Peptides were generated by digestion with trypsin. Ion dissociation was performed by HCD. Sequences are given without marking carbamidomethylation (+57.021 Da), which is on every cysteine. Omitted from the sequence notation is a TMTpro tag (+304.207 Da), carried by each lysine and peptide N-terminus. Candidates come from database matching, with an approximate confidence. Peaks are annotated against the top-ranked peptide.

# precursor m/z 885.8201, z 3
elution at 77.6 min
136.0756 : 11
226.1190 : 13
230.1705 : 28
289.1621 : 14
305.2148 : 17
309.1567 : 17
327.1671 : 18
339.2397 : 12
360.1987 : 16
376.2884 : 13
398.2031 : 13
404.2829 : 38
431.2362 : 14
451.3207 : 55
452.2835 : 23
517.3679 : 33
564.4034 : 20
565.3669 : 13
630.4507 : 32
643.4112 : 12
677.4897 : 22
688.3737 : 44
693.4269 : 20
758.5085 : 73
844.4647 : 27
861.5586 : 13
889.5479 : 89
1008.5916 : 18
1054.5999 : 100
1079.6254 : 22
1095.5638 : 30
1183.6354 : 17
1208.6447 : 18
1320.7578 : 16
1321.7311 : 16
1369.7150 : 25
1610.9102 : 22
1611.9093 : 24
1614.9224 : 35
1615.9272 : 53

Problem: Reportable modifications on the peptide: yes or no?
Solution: Modifications to report: none.

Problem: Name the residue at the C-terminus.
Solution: That is arginine (R).

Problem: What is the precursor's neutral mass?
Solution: By the relation M = (m/z − 1.00728) × 3, M is 2654.438 Da.

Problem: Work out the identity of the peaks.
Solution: y(3) at 289.1621; y(4) at 360.1987; y(5) at 431.2362; y(8) at 688.3737; y(10) at 844.4647; y(12) at 1054.5999; y(13) at 1183.6354; y(15) at 1369.7150; b(1) at 404.2829; b(2) at 517.3679; b(3) at 630.4507; b(4) at 758.5085; b(5) at 889.5479; a(1) at 376.2884; a(5) at 861.5586; int. PTQ-H2O at 309.1567; int. PTQ at 327.1671; int. PTQA at 398.2031; intact tag at 305.2148

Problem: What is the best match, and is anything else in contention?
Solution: VLLQMPTQAGEEPLGVGSIAAGGR
Confidence: high
Other contenders: none

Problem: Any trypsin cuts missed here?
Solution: No missed cleavages.

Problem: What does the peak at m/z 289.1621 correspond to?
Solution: m/z: 289.1621 | Ion: y(3) | Description: the last 3 residues (GGR), charge 1+

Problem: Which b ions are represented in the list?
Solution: b1, b2, b3, b4 and b5.

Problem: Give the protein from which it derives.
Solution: Histidine--tRNA ligase, cytoplasmic (Hars1, Q61035), residues 339 to 362.